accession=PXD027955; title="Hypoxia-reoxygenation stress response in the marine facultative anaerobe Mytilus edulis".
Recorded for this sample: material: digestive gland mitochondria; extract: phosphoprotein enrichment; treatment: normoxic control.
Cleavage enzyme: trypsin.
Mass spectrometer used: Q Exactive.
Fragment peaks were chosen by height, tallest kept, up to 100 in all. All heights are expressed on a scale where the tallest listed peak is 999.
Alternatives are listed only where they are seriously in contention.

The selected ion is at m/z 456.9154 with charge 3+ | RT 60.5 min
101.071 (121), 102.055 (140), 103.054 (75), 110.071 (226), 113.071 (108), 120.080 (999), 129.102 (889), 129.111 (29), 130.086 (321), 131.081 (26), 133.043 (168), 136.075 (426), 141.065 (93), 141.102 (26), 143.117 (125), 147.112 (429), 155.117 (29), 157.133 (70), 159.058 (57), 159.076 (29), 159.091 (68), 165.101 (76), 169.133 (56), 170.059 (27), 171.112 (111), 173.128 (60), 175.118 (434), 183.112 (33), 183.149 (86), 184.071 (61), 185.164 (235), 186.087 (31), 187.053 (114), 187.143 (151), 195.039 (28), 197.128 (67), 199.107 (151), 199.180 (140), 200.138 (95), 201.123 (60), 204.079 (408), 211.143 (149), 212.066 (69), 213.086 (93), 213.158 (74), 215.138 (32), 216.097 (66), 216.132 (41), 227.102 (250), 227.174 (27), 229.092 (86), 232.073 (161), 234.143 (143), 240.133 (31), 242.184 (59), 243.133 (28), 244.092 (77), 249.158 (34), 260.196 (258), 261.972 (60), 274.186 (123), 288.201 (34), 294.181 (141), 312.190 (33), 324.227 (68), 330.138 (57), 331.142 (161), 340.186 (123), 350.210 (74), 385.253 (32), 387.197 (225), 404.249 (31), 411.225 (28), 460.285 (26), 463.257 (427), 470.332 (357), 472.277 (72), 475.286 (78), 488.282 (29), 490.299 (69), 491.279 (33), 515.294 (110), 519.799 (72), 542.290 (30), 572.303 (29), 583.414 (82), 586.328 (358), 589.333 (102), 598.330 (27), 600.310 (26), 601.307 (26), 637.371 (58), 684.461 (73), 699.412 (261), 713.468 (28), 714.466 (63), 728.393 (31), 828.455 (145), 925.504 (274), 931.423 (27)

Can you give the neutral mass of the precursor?
Neutral mass: 1367.724 Da; formula: (m/z − 1.00728) × 3.

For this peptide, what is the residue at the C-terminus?
R, that is, arginine.

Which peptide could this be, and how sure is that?
  C[Carbamidomethyl]AVLPEIAKPDR | near certain, 99%

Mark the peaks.
175.118  y1+ +R
387.197  y3+ +PD
515.294  y4+ +K
586.328  y5+ +A
699.412  y6+ +I
350.210  y6++
828.455  y7+ +E
925.504  y8+ +P
463.257  y8++
519.799  y9++ +L
232.073  b2+ +C[Carbamidomethyl]A
331.142  b3+ +V
133.043  a1+
204.079  a2+
340.186  internal LPE
411.225  internal PEIA
102.055  immonium E
129.111  immonium R